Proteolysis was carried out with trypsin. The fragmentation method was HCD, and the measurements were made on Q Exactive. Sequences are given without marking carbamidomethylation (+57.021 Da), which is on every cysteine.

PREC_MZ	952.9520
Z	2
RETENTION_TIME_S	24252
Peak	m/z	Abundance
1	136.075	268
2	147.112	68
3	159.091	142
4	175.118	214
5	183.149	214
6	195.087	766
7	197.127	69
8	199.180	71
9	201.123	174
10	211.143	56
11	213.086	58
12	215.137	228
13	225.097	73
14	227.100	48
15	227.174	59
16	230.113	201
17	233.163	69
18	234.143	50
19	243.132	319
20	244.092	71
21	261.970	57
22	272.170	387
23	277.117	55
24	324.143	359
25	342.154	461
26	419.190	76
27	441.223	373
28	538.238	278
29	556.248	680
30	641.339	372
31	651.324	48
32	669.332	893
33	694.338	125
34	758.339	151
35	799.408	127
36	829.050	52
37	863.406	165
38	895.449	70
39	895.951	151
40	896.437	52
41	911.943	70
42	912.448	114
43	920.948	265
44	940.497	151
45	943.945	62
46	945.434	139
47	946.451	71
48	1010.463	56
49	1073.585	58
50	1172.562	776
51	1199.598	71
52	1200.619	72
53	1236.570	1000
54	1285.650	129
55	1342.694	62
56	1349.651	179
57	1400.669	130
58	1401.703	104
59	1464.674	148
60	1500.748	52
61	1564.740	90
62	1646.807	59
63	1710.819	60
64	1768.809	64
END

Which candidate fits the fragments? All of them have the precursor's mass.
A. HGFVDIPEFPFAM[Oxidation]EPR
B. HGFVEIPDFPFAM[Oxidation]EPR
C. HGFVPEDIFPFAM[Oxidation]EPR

HGFVDIPEFPFAM[Oxidation]EPR (A). Match counts for b and y ions: 13 for A, 10 for B and 10 for C.

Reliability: near certain
Assignments: [(175.118, "y1"), (272.170, "y2"), (863.406, "y7"), (1010.463, "y8"), (1236.570, "y10"), (1349.651, "y11"), (1464.674, "y12"), (1710.819, "y14"), (195.087, "b2"), (342.154, "b3"), (441.223, "b4"), (556.248, "b5"), (669.332, "b6"), (799.408, "y7-CH4SO"), (1172.562, "y10-CH4SO"), (1285.650, "y11-CH4SO"), (1400.669, "y12-CH4SO"), (1646.807, "y14-CH4SO"), (324.143, "b3-H2O"), (538.238, "b5-H2O"), (651.324, "b6-H2O"), (641.339, "a6"), (920.948, "prec-CH4SO^2"), (943.945, "prec-H2O^2"), (183.149, "internal-IP-CO"), (211.143, "internal-IP"), (227.100, "internal-PE"), (277.117, "internal-EF"), (419.190, "internal-GFVD")]